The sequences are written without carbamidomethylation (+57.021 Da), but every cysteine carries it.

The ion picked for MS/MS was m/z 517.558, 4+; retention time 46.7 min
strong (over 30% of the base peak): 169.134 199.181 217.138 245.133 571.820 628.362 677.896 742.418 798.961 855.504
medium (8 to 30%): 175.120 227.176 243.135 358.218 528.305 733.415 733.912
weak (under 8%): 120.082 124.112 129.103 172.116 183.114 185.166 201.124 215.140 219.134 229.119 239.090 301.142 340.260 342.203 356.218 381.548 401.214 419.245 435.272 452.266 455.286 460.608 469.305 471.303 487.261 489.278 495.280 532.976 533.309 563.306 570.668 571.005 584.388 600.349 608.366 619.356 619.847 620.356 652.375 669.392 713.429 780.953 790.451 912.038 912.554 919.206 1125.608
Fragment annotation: 175.12 [y1] | 401.21 [y3] | 600.35 [y5] | 435.27 [y7 2+] | 528.31 [y9 2+] | 571.82 [y10 2+] | 381.55 [y10 3+] | 628.36 [y11 2+] | 419.25 [y11 3+] | 452.27 [y12 3+] | 742.42 [y13 2+] | 495.28 [y13 3+] | 798.96 [y14 2+] | 532.98 [y14 3+] | 855.50 [y15 2+] | 570.67 [y15 3+] | 912.04 [y16 2+] | 608.37 [y16 3+] | 245.13 [b2] | 358.22 [b3] | 471.30 [b4] | 584.39 [b5] | 713.43 [b6] | 677.90 [b12 2+] | 1125.61 [y10-NH3] | 563.31 [y10-NH3 2+] | 619.36 [y11-H2O 2+] | 619.85 [y11-NH3 2+] | 733.42 [y13-H2O 2+] | 733.91 [y13-NH3 2+] | 790.45 [y14-NH3 2+] | 217.14 [a2] | 183.11 [internal-IS-H2O] | 199.18 [internal-LL-CO] | 201.12 [internal-IS] | 215.14 [internal-LE-CO] | 227.18 [internal-LL] | 229.12 [internal-EV] | 243.14 [internal-LE] | 340.26 [internal-LLL] | 342.20 [internal-LEV] | 356.22 [internal-LLE] | 455.29 [internal-LLEV] | 469.31 [internal-LLLE] | 533.31 [y14 3+ iso1] | 571.01 [y15 3+ iso1]
Best candidate: LMLLLEVISGERLAKPER
Confidence in the match: high
Runners-up: none
Calculated mass: 2066.1922 Da; Intensity explained: 89%; Bonds covered: 13 of 17; Protein: Alpha-actinin-1 (ACTN1, P12814); Protein's organism: Homo sapiens; Measured neutral mass: 2066.203 Da

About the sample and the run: The sample under study is from Homo sapiens. The digest was prepared with trypsin. How were the ions fragmented? By HCD.